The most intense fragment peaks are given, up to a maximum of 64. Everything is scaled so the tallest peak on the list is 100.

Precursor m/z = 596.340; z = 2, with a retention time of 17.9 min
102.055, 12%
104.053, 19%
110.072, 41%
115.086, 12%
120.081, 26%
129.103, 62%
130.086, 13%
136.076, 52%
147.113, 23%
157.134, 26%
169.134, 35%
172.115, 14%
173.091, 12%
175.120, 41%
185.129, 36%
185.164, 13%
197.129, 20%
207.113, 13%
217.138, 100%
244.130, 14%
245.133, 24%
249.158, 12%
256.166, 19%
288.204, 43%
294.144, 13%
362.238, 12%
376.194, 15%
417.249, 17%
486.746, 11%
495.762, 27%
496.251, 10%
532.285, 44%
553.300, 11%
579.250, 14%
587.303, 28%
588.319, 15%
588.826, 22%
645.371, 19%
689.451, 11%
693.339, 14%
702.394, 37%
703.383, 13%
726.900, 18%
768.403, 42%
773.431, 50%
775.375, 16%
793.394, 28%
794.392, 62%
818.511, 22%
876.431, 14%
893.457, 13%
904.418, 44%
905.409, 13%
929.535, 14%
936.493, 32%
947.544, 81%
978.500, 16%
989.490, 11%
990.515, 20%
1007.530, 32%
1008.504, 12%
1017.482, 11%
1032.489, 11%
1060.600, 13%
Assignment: MIEETLISKK
Confidence: confident
PTMs: none; Calculated mass: 1190.6581 Da; Cleavages seen: 5 of 9; Protein: Conserved hypothetical archaeal protein (MMP1713, Q6LWJ6); Residues: 211-220; Precursor neutral mass: 1190.665 Da
Assignments:
imm. E	102.055
imm. M	104.053
y(1)-18	129.103
y(1)-17	130.086
y(1)	147.113
a(2)	217.138
b(2)	245.133
y(3)	362.238
y(6)	689.451
y(7)	818.511
y(8)-18	929.535
y(8)	947.544

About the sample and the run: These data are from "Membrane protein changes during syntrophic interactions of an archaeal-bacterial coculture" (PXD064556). Organisms in this study: Nitratidesulfovibrio vulgaris str. Hildenborough and Methanococcus maripaludis S2. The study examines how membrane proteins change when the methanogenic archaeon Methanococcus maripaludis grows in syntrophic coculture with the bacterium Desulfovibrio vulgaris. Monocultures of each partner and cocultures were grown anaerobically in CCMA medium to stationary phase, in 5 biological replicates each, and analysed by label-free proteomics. Recorded for this sample: material: whole cells; medium: CCMA medium, anaerobic, 37 °C; time: stationary phase. Protease for the digest: trypsin. Mass spectrometer Orbitrap Exploris 480, fragmentation HCD.